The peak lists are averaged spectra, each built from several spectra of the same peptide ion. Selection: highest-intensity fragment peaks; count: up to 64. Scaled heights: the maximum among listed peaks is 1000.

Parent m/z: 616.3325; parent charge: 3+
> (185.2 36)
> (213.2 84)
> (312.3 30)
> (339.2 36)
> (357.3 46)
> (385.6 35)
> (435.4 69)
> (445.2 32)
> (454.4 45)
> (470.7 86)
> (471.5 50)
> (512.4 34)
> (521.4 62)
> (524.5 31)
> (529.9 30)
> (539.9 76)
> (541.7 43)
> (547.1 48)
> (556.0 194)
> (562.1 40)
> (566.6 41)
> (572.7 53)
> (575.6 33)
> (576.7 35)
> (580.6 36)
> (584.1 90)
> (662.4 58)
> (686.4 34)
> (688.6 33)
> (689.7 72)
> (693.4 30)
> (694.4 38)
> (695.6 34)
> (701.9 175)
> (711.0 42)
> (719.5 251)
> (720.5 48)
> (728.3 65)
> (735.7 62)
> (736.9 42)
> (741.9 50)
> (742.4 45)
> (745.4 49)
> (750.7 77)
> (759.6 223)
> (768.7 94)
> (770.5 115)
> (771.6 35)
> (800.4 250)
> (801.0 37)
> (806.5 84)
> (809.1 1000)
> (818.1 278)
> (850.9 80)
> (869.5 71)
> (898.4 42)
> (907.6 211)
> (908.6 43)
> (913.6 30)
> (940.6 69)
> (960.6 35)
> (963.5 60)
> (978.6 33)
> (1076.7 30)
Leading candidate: LVVDPVM(ox)VATSGDSLVTK (99%)
Modifications: oxidation on M7
Molecular formula: C80H139N19O28S
Calculated mass: 1845.9758 Da
Matched intensity: 69%
Bond coverage: 12 of 17
Source protein: Putative hydroxymethylpyrimidine/phosphomethylpyrimidine kinase 2 (SPBP8B7.18c, O94266)
Position in protein: 134-151
Residues whose order the peaks leave open: L1-V2, V6-M7, G12-S14, L15-V16
Ion assignments: [(185.2, "a2"), (213.2, "b2"), (312.3, "b3"), (454.4, "y9++"), (470.7, "b9++"), (521.4, "b10++"), (524.5, "b5"), (556.0, "b11-H2O++"), (694.4, "b14++"), (701.9, "y14-H2O++"), (711.0, "y14++"), (719.5, "y7"), (720.5, "y7 13C"), (759.6, "y15-H2O++"), (768.7, "y15++"), (770.5, "b7"), (771.6, "b7 13C"), (800.4, "b16++"), (806.5, "y8"), (809.1, "y16-H2O++"), (818.1, "y16++"), (850.9, "b17++"), (869.5, "b8"), (907.6, "y9"), (908.6, "y9 13C"), (940.6, "b9"), (960.6, "y10-H2O"), (978.6, "y10")]

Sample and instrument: Sample source (organism): Schizosaccharomyces pombe. Ion dissociation was performed by CID. Expect fragment mass errors of up to 0.5 m/z.